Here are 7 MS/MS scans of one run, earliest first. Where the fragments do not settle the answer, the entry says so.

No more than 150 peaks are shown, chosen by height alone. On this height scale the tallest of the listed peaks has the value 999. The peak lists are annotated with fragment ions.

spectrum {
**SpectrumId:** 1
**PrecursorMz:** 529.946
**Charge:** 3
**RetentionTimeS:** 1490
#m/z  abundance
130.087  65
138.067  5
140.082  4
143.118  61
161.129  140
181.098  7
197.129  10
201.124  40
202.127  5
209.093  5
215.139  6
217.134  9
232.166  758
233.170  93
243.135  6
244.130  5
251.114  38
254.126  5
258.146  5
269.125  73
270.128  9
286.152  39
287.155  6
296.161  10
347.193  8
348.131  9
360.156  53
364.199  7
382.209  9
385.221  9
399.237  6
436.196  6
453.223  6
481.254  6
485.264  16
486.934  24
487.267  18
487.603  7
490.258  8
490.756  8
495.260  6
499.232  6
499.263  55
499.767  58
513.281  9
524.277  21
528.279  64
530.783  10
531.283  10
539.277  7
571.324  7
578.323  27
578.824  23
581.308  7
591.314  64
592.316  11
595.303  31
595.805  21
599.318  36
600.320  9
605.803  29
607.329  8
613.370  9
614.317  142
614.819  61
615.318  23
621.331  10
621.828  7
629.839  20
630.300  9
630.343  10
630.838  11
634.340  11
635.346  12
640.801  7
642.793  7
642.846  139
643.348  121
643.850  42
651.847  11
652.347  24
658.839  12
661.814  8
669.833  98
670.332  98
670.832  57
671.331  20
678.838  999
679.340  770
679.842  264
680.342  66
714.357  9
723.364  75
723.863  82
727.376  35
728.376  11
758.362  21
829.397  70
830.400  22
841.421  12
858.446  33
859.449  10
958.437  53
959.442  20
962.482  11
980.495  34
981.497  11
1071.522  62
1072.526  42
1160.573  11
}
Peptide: not identified
Measured neutral mass: 1586.816 Da

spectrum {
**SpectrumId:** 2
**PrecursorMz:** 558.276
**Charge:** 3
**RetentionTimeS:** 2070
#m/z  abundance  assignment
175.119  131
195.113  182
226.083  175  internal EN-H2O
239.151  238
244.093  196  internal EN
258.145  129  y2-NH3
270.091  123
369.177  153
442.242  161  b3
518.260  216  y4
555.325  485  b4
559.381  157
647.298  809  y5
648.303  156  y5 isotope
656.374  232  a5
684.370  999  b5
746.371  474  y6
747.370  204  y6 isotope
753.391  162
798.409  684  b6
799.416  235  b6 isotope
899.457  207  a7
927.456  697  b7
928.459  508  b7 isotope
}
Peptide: [+57.0215]-VRELENEVENEQK
Chance of being right: 70%
Other contenders: something else (30%)
Measured neutral mass: 1671.806 Da

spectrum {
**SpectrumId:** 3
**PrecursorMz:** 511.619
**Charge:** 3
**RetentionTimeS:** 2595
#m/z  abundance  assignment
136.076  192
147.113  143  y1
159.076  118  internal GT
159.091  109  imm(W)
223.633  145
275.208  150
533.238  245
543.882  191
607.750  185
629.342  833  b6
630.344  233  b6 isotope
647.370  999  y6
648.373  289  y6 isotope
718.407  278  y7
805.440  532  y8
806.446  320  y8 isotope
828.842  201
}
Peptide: KGTWGVVSAGSSK[+27.9949]LK
Chance of being right: 35%
Other contenders: something else (65%)
Measured neutral mass: 1531.835 Da

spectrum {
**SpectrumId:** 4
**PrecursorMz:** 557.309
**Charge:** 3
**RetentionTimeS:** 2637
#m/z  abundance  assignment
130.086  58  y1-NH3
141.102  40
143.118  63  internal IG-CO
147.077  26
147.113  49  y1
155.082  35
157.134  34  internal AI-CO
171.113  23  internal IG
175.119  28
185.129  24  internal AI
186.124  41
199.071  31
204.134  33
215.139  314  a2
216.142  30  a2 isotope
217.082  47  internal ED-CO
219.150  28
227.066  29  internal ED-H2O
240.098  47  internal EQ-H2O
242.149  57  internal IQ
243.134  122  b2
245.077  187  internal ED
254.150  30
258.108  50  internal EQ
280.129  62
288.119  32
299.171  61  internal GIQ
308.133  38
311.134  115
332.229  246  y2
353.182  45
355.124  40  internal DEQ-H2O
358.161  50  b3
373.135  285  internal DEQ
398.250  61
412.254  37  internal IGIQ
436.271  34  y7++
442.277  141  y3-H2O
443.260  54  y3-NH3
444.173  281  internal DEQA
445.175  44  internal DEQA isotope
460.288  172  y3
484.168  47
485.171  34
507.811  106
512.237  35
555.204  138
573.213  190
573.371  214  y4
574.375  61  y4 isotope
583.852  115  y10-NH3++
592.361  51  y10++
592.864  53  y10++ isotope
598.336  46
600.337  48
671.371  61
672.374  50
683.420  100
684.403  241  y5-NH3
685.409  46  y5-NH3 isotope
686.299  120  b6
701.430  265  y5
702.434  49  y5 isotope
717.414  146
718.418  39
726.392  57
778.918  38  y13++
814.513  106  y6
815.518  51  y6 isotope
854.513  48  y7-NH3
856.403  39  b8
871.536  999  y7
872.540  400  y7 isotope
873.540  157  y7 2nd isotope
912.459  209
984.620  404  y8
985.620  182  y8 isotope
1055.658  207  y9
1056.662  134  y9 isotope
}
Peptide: IEDEQAIGIQLQK[+57.0215]K
Chance of being right: 70%
Other contenders: something else (30%)
Measured neutral mass: 1668.905 Da

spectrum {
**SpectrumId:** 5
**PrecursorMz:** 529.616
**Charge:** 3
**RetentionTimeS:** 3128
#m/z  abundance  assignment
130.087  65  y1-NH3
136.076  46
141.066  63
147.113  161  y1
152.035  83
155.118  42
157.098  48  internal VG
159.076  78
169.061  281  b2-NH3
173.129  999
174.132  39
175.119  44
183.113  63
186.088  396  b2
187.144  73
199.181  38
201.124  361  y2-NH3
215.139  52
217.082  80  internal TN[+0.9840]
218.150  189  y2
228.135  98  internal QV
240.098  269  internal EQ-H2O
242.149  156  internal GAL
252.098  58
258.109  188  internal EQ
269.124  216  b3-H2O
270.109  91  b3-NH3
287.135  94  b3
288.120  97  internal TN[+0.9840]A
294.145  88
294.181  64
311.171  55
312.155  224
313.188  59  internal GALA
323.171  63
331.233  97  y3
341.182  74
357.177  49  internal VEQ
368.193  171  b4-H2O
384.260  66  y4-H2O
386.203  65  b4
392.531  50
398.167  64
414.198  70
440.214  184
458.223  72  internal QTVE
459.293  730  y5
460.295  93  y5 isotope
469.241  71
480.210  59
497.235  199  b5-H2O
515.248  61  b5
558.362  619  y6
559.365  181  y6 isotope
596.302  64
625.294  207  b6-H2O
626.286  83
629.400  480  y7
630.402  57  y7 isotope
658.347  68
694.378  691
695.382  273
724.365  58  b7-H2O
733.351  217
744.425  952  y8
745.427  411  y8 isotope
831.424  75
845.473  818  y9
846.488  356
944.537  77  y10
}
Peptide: GQTVEQVTN[+0.9840]AVGALAK
Chance of being right: 99%
PTMs: deamidation on N9; Monoisotopic mass: 1585.8312 Da; Share of listed intensity explained: 65%; Measured neutral mass: 1585.826 Da

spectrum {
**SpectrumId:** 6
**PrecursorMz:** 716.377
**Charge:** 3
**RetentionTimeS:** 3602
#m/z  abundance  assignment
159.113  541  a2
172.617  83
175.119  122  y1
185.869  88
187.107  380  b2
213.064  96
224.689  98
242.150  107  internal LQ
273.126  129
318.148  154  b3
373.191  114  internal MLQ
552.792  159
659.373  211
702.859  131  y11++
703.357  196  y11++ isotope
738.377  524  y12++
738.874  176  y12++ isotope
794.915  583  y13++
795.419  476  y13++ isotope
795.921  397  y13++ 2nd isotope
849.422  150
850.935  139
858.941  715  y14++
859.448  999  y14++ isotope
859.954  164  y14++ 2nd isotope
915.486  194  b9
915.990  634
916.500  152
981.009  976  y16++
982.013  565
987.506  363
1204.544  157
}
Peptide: SVMLQIAATELEK[+57.0215]EESRR
Chance of being right: 5%
Other contenders: SVMLQIAATE[+57.0215]LEKEESRR (5%); SVMLQIAATELE[+57.0215]KEESRR (5%); SVMLQIAATELEKE[+57.0215]ESRR (5%); something else (80%)
Measured neutral mass: 2146.109 Da

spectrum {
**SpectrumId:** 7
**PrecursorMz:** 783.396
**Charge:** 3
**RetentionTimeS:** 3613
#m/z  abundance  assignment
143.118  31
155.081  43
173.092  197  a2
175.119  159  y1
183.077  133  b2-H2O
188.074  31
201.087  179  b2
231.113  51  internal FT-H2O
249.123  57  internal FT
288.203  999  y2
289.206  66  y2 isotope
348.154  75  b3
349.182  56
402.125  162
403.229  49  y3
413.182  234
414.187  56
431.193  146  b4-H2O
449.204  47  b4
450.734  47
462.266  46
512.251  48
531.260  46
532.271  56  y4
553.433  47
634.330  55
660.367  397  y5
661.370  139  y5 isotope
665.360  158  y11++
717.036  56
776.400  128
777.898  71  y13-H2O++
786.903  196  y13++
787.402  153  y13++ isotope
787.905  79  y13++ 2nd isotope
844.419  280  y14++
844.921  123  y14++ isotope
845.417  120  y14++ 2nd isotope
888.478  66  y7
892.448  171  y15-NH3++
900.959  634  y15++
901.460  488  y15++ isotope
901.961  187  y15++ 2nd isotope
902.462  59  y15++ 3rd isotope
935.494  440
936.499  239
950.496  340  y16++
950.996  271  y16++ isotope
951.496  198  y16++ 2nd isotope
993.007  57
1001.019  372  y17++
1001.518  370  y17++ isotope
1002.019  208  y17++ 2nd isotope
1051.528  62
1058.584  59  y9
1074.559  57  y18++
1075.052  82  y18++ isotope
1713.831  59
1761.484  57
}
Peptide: EAFTVIDQN[+0.9840]RDGIIDKEDLR
Chance of being right: 95%
PTMs: deamidation on N9; Monoisotopic mass: 2347.1656 Da; Share of listed intensity explained: 79%; Measured neutral mass: 2347.166 Da

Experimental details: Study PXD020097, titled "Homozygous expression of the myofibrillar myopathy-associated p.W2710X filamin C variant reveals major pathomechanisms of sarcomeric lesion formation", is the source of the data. Sample: Mus musculus. Peptides were generated by digestion with trypsin. Data were collected on Q Exactive.